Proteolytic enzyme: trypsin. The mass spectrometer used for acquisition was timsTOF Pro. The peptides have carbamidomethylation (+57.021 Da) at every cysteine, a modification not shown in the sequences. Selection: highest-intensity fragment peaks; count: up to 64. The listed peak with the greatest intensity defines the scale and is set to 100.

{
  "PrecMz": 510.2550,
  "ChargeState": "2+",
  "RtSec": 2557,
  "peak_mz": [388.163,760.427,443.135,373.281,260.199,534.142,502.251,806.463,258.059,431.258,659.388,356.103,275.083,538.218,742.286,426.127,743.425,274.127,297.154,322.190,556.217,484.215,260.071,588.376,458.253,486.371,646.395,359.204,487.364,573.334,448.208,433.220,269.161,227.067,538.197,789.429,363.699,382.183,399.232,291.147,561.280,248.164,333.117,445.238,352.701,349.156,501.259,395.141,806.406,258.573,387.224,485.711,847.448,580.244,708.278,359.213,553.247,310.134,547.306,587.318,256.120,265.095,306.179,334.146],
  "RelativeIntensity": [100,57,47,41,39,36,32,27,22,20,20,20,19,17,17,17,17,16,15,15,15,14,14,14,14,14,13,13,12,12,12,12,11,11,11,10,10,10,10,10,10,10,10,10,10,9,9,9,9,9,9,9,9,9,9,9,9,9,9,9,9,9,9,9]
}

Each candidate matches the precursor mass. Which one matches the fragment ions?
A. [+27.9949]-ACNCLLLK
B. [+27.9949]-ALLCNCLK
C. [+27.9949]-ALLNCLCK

Answer: A, [+27.9949]-ACNCLLLK. b and y ions matched: 7 for A, 1 for B and 0 for C.

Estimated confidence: 90%
Peak annotations: int NCL at 388.163, y(6) at 760.427, y(3) at 373.281, y(2) at 260.199, b(4) at 534.142, b(3)-H2O at 356.103, y(6)-NH3 at 743.425, b(2) at 260.071, y(4) at 486.371, y(5) at 646.395